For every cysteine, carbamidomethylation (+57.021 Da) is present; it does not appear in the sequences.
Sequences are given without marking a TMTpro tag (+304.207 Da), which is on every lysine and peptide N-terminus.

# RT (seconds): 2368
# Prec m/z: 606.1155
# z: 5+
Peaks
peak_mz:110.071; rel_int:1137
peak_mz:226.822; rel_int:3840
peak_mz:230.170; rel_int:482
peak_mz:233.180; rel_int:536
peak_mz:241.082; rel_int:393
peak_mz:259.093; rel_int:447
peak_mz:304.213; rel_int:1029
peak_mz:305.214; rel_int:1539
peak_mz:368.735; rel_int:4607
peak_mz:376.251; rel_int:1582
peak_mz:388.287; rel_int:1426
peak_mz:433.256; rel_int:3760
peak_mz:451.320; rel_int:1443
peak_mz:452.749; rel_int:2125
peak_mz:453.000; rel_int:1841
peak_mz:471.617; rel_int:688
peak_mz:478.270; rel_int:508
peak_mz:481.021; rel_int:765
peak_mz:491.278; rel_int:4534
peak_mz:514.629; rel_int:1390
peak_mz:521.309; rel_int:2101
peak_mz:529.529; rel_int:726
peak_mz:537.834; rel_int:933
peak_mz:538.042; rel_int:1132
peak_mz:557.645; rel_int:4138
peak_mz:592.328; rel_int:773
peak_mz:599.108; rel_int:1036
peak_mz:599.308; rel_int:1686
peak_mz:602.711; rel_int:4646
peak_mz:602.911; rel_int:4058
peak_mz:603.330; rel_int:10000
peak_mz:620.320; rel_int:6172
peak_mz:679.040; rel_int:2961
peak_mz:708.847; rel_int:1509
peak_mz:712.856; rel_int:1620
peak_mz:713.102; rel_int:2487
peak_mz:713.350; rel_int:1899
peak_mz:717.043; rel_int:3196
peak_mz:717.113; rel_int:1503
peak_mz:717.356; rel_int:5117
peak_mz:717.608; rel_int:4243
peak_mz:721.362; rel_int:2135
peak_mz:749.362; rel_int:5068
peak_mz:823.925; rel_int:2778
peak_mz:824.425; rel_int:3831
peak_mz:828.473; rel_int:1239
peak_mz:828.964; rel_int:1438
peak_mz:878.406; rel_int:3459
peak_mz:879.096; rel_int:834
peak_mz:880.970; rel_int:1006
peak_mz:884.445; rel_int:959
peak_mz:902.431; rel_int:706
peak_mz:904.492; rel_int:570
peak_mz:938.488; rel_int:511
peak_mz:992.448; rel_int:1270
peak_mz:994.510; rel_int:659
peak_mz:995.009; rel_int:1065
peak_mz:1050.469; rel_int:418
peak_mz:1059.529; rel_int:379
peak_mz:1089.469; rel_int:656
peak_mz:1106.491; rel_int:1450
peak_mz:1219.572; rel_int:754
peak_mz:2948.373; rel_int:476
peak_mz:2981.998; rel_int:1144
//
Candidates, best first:
#1 ADEEENNLHEEKDEERK (very strong, 99%)
Modified residues: only the fixed ones
Elemental formula: C108[13C]21H207N29[15N]6O47
Precursor error: +0.0 ppm
Intensity explained: 54%
Backbone bonds with an ion: 15 of 16
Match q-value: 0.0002
Ion assignments:
451.320,y1
304.213,y2++
368.735,y3++
433.256,y4++
471.617,y6+++
514.629,y7+++
557.645,y8+++
904.492,y9++
603.330,y9+++
679.040,y11+++
884.445,y16+++
376.251,b1
491.278,b2
620.320,b3
749.362,b4
878.406,b5
992.448,b6
1106.491,b7
1219.572,b8
1089.469,b7-NH3
592.328,a3
602.711,p-NH3^5
241.082,internal EE-H2O
259.093,internal EE
110.071,Imm-H
305.214,cleaved tag
602.911,p-NH3^5 isotope

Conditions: Digested with trypsin. Mass spectrometer used: Orbitrap Fusion Lumos.